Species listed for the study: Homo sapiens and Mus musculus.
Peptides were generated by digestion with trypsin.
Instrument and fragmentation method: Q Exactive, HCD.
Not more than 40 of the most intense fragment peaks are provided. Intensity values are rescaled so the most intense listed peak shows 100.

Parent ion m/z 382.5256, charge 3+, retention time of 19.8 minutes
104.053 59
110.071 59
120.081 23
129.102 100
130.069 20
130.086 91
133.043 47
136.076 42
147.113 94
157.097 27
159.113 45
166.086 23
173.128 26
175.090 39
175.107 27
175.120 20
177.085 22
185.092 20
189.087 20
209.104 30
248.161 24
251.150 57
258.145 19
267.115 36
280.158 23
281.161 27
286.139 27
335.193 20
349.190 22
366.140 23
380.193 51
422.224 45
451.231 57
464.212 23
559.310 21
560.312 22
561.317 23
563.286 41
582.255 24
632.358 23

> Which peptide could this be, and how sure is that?
- LHEAIC(cam)SSTK (99%)

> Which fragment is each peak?
110.071	Imm-H
129.102	y1-H2O
130.086	y1-NH3
133.043	Imm-C(cam)
147.113	y1
248.161	y2
251.150	b2
335.193	y3
380.193	b3
422.224	y4
451.231	b4
582.255	y5

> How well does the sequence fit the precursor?
Theory gives m/z 382.5255; the error is then +0.3 ppm.

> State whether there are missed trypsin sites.
No missed sites.

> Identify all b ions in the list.
b2, b3 and b4.